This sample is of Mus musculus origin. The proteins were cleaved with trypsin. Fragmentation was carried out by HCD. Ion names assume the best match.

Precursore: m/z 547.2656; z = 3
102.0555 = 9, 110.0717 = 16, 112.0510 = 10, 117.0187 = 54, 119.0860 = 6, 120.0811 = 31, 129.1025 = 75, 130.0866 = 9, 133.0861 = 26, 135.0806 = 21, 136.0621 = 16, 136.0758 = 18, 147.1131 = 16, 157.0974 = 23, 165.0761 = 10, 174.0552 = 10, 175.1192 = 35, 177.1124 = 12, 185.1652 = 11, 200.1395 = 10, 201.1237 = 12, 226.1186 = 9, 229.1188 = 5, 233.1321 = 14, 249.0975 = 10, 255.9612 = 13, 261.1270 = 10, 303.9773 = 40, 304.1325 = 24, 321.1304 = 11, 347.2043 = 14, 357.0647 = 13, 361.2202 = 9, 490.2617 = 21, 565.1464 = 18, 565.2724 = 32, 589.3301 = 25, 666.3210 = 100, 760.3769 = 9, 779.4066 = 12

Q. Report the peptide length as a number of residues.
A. 14 amino acid residues.

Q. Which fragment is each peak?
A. {"666.3210": "y(5)", "129.1025": "a(2)", "175.1192": "y(1)", "565.2724": "y(4)", "304.1325": "b(3)", "157.0974": "b(2)", "347.2043": "y(3)", "779.4066": "y(6)"}

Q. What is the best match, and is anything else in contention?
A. GVM[+15.9949]LSQDNITW[+31.9898]TAR - 90%